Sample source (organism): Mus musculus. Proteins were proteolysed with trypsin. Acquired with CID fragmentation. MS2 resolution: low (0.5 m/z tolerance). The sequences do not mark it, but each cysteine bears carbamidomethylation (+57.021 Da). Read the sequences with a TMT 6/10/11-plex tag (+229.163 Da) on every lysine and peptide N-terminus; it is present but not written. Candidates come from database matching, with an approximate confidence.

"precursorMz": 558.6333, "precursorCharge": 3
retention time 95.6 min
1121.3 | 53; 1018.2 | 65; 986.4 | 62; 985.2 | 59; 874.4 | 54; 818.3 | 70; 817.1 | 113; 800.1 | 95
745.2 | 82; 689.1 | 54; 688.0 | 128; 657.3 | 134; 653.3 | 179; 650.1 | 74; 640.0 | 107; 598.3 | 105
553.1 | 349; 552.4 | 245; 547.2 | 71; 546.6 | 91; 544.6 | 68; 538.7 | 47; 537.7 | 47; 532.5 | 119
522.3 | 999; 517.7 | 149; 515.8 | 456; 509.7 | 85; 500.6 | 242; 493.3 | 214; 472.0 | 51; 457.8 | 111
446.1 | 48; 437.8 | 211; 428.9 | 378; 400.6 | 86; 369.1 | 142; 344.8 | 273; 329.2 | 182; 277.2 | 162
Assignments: 369.1 = y3 +PPR; 553.1 = y5 +PS; 277.2 = y5++; 640.0 = y6 +S; 800.1 = y7 +C; 400.6 = y7++; 538.7 = y9++ +FE; 598.3 = b4; 745.2 = b5 +F; 874.4 = b6 +E; 437.8 = b6++; 517.7 = b7++ +C; 1121.3 = b8 +S; 653.3 = b10++ +PS; 428.9 = b6-H2O++
Sequence: AILAFECSPSPPR - confident
Molecular formula: C72[13C]4H121N18[15N]O21S | Calculated mass: 1672.8810 Da | Share of listed intensity explained: 35% | Bonds covered: 6 of 12 | Precursor neutral mass: 1672.878 Da